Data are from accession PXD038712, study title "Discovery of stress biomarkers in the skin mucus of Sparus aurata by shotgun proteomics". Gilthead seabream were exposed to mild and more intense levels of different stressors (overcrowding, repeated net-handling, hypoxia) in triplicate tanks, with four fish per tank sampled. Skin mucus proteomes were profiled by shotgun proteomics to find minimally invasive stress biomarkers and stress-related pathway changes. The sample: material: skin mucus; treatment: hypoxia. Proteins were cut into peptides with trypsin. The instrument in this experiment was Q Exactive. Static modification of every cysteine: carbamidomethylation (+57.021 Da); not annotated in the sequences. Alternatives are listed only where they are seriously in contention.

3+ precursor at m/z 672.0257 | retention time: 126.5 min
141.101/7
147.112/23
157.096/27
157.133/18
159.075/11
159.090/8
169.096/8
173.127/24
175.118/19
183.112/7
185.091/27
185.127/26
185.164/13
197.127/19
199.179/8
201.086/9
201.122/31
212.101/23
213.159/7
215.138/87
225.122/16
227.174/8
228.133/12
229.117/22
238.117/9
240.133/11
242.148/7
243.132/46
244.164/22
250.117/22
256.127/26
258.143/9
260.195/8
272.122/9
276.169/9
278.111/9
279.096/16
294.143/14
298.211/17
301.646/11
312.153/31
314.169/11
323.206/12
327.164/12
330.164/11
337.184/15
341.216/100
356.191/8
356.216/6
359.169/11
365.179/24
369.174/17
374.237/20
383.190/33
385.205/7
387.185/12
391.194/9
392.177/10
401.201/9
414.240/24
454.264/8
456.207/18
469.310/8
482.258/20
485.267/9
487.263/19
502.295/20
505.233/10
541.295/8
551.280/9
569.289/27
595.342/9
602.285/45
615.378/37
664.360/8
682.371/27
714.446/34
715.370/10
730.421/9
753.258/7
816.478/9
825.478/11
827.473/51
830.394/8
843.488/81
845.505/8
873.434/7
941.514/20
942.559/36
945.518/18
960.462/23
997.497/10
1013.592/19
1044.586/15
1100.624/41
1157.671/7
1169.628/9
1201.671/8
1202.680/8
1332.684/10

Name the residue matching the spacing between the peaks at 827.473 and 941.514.
The separation is 114.041, consistent with asparagine (N) at residue mass 114.043.

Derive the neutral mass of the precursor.
Taking the proton mass 1.00728 off the m/z and then multiplying by 3 gives 2013.055 Da.

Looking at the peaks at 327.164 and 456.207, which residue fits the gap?
gap=129.043; residue=glutamate (E); residue mass=129.043

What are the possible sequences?
- SPAAELLYDINPNFKPPK | very high, 99%

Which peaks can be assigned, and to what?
[(147.112, "y1"), (157.096, "a2"), (185.091, "b2"), (228.133, "a3"), (238.117, "b3-H2O"), (240.133, "internal PAA"), (244.164, "y2"), (256.127, "b3"), (272.122, "internal AAE"), (314.169, "internal AEL"), (323.206, "y3-H2O"), (327.164, "b4"), (341.216, "y3"), (356.216, "internal ELL"), (359.169, "internal PNF"), (369.174, "internal PAAE"), (385.205, "internal AAEL"), (392.177, "internal LYD"), (414.240, "y7²⁺"), (456.207, "b5"), (469.310, "y4"), (482.258, "internal PAAEL"), (487.263, "internal PNFK"), (541.295, "a6"), (551.280, "b6-H2O"), (569.289, "b6"), (595.342, "internal PAAELL"), (664.360, "b7-H2O"), (682.371, "b7"), (730.421, "y6"), (827.473, "y7"), (941.514, "y8"), (960.462, "b9"), (1169.628, "y10"), (1332.684, "y11")]

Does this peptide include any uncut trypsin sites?
Count: 0.

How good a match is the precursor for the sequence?
Calculation gives m/z 672.0263, hence an error of -0.9 ppm.